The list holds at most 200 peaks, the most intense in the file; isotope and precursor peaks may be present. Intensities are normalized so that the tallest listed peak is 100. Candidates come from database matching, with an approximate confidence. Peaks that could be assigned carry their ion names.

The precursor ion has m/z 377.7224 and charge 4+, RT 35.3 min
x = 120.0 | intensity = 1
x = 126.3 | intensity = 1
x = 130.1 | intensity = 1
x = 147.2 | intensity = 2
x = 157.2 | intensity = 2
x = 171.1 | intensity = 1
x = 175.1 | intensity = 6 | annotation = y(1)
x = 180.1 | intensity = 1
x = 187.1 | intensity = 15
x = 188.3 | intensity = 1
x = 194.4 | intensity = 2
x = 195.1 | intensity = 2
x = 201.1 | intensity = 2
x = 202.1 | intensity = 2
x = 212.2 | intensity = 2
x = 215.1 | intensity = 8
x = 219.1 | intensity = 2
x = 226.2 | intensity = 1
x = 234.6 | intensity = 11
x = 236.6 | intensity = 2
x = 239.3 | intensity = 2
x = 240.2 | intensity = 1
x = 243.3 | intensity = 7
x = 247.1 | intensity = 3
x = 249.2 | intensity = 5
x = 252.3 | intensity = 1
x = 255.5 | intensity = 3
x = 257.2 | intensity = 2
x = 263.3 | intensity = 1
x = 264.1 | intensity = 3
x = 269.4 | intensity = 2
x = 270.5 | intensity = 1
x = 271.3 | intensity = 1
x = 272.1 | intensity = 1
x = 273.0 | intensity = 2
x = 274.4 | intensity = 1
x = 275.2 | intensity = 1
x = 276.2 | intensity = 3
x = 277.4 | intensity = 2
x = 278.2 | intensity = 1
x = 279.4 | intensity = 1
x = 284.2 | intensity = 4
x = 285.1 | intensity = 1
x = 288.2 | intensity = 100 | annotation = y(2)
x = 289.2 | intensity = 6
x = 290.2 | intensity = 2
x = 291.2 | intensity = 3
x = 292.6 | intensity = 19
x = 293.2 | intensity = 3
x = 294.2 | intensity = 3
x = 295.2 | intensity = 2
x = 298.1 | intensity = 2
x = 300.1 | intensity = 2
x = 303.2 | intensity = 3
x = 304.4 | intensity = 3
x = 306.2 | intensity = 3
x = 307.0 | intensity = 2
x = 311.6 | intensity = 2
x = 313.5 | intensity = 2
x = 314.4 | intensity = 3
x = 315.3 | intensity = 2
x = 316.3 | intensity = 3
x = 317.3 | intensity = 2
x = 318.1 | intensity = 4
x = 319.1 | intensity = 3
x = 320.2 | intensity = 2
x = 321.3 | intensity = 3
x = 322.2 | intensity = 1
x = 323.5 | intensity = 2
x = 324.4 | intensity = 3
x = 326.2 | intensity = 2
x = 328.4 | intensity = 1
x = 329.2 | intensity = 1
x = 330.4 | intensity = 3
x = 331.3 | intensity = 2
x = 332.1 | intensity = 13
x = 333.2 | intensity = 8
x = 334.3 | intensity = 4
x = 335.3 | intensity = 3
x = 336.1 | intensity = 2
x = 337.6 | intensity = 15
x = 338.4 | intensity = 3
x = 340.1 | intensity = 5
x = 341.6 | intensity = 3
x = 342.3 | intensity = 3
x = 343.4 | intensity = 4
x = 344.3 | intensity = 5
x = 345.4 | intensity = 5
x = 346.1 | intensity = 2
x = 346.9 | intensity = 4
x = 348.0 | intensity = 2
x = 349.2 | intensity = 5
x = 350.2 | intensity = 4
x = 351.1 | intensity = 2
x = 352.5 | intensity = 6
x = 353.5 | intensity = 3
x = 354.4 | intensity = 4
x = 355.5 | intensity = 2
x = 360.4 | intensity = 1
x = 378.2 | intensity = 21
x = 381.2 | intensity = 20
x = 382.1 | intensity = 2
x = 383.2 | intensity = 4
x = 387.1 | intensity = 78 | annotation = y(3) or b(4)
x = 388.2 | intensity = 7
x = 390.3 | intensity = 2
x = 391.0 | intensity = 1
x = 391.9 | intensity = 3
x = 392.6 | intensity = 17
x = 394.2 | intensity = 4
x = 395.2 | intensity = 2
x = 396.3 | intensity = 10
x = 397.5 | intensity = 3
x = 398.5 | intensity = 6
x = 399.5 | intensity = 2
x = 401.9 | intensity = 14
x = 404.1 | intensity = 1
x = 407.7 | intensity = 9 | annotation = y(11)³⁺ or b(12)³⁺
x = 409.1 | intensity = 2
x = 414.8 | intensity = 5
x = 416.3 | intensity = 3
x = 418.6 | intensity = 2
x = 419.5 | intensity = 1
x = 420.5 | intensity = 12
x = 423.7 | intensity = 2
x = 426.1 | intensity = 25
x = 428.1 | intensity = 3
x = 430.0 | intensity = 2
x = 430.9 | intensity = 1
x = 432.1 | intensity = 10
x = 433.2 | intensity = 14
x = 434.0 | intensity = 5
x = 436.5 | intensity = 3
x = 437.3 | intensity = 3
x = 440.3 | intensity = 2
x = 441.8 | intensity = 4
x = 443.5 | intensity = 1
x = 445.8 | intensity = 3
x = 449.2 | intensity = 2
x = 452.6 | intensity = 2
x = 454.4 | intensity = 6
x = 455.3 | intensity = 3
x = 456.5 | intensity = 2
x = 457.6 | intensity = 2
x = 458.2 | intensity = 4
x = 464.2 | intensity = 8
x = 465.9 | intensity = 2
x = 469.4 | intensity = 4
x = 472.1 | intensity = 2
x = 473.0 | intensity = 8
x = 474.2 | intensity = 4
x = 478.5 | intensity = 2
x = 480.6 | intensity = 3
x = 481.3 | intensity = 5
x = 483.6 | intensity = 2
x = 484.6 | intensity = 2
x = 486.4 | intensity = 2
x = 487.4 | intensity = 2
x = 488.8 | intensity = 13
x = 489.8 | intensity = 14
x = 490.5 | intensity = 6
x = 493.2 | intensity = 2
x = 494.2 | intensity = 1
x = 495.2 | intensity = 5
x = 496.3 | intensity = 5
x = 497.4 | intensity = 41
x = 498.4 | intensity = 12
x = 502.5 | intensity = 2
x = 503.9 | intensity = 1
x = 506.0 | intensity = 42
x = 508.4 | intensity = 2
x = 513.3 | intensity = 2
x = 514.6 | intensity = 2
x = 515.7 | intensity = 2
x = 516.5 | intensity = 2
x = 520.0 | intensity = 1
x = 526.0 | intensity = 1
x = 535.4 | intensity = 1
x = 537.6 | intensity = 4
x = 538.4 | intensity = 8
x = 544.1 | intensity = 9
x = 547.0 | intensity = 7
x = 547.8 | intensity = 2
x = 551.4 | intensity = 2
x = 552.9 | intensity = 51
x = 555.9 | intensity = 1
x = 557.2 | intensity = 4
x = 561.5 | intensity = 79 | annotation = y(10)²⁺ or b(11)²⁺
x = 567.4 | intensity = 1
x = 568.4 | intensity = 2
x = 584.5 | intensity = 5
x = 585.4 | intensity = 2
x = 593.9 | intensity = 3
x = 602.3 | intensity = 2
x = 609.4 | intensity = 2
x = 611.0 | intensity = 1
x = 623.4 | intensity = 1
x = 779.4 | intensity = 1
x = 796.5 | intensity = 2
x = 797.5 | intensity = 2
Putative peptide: SISVPGTRSHVVLR (90%)
Mods: none
Elemental formula: C65H114N22O19
Matched intensity: 24%
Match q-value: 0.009
Measured neutral mass: 1506.860 Da

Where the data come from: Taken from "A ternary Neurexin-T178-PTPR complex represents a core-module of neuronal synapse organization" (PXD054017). The study covers Mus musculus and Rattus norvegicus. The sample: material: brain membrane fraction; treatment: affinity purification with anti-CBLN4; method: Orbitrap Elite, CID top10. Cleavage enzyme: trypsin. Fragmentation | CID. Expect fragment mass errors of up to 0.5 m/z.